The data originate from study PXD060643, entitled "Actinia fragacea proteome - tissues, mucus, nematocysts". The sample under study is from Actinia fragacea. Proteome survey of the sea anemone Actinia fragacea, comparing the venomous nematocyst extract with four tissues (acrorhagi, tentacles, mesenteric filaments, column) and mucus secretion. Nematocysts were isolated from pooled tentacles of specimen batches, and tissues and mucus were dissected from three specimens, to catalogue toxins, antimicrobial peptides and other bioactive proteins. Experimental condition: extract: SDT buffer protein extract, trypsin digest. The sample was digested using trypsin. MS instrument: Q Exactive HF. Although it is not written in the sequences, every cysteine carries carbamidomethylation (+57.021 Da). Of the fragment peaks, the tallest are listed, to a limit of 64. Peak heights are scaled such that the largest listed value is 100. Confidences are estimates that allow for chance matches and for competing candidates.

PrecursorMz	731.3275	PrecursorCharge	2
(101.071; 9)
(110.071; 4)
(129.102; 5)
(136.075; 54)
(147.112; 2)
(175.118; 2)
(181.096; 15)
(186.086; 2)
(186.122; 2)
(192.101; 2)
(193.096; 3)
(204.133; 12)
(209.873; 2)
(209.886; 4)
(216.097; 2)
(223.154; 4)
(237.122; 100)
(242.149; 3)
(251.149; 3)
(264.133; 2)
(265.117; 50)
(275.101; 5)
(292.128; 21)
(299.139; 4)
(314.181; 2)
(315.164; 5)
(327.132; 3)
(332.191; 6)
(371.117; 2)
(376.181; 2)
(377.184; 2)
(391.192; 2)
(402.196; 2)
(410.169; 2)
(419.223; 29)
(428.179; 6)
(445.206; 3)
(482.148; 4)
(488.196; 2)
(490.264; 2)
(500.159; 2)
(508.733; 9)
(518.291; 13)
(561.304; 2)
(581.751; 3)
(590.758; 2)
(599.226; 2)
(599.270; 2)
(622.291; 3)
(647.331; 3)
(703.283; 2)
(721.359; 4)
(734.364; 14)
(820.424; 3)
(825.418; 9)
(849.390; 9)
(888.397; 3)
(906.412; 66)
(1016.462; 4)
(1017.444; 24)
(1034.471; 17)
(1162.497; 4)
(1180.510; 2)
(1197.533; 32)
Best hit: TYYQGDSEVSQGK, probability 0.99
Molecular formula: C62H92N16O25 | Calculated monoisotopic mass: 1460.6420 Da | Matched intensity: 84% | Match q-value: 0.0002 | Protein: GRIP and coiled-coil domain-containing protein 2-like (LOC116301995, A0A6P8IJG5) | Measured neutral mass: 1460.640 Da
Labelled peaks:
147.112: y(1) +K
204.133: y(2) +G
332.191: y(3) +Q
419.223: y(4) +S
518.291: y(5) +V
647.331: y(6) +E
734.364: y(7) +S
849.390: y(8) +D
906.412: y(9) +G
1034.471: y(10) +Q
1197.533: y(11) +Y
599.270: y(11)^2
265.117: b(2) +TY
428.179: b(3) +Y
129.102: y(1)-H2O
186.122: y(2)-H2O
314.181: y(3)-H2O
315.164: y(3)-NH3
402.196: y(4)-NH3
888.397: y(9)-H2O
1016.462: y(10)-H2O
1017.444: y(10)-NH3
508.733: y(10)-H2O^2
1180.510: y(11)-NH3
590.758: y(11)-NH3^2
410.169: b(3)-H2O
237.122: a(2)
186.086: internal QG
216.097: internal SQ
264.133: internal YQ-CO
292.128: internal YQ
299.139: internal YY-CO
327.132: internal YY
101.071: immonium Q
136.075: immonium Y